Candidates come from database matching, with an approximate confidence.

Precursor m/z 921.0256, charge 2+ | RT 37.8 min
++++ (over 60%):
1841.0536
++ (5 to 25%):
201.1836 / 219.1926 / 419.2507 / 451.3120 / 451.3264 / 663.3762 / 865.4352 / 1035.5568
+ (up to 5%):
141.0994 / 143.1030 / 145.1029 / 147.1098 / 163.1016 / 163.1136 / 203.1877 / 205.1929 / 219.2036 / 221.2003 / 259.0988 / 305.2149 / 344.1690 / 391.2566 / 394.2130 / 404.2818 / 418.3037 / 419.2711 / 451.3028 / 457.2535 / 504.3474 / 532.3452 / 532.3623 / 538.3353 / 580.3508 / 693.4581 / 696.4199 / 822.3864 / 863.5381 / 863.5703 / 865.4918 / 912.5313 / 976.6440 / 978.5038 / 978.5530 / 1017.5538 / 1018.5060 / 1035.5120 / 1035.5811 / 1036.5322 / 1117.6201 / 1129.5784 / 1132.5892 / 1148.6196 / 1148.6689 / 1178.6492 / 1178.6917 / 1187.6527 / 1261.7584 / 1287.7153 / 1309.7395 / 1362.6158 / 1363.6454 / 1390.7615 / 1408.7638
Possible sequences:
* (+304.21)-NLMSDIGILEK(+304.21) | 99%
Elemental formula: C67[13C]14H141N19[15N]2O24S
Monoisotopic mass: 1840.0589 Da
Error: -12.1 ppm
Matched intensity: 60%
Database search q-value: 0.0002
Neutral mass: 1840.037 Da
Residues whose order the peaks leave open: S4-D5
Ion assignments: [(1841.0536, "precursor"), (419.2507, "b1"), (865.4352, "b5"), (1035.5568, "b7"), (663.3762, "b3"), (451.3120, "y1"), (532.3452, "b2"), (504.3474, "a2"), (1148.6196, "b8"), (912.5313, "precursor-NH3^2"), (976.6440, "y6"), (1178.6917, "y8"), (863.5381, "y5"), (978.5038, "b6"), (693.4581, "y3"), (580.3508, "y2"), (1018.5060, "b7-NH3"), (1309.7395, "y9"), (391.2566, "a1"), (1017.5538, "b7-H2O"), (1390.7615, "b10")]

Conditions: Sample from Arachis hypogaea. The sample: run type: fraction series; material: shell; extract: high-pH reversed-phase peptide fraction; itraq channels: mixed treatment conditions. The enzyme used for digestion was trypsin. What were the spectra measured on? TripleTOF 5600.